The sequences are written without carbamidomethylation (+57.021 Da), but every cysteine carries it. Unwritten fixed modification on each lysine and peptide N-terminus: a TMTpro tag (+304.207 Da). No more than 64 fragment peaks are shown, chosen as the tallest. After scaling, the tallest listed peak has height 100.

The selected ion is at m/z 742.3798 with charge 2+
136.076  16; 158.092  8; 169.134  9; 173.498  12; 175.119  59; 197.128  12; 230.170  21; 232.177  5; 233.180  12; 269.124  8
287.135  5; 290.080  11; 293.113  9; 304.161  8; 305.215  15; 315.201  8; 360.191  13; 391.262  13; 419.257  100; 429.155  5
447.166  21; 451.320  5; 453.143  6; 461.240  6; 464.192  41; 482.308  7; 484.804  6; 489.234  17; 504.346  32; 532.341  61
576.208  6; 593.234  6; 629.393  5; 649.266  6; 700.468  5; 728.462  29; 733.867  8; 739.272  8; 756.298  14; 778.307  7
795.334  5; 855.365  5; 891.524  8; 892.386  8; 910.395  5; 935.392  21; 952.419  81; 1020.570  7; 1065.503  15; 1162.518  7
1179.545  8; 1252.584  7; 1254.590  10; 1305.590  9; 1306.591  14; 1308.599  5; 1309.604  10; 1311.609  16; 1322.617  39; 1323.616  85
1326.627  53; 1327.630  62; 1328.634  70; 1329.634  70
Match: NIPVYECER
Posterior probability: 99%
Next best: nothing close
Modified residues: only the fixed ones
Chemical formula: C58[13C]7H103N15[15N]2O20S
Error: -0.7 ppm
Explained intensity: 54%
Bond coverage: 8 of 8
Peak labels: {"b1": 419.26, "y7": 952.42, "b2": 532.34, "y1": 175.12, "y3": 464.19, "a2": 504.35, "b4": 728.46, "y7-NH3": 935.39, "y3-NH3": 447.17, "int PVYE": 489.23, "immonium Y": 136.08, "y8": 1065.50, "intact tag": 305.22, "y5": 756.30, "int PVY": 360.19, "a1": 391.26, "int PV": 197.13, "int EC": 290.08, "int YE": 293.11, "int PV-CO": 169.13, "y2": 304.16, "y5-NH3": 739.27, "precursor-NH3++": 733.87, "y1-NH3": 158.09, "b5": 891.52, "b6": 1020.57, "int PVYECE": 778.31, "int YEC": 453.14, "y4-NH3": 576.21, "y4": 593.23, "int PVYEC": 649.27, "y2-NH3": 287.14, "a4": 700.47, "b3": 629.39, "y6": 855.37}

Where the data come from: Species: Rattus norvegicus. Recorded for this sample: material: whole brain. Cleaved with trypsin. Measured on Orbitrap Fusion (HCD).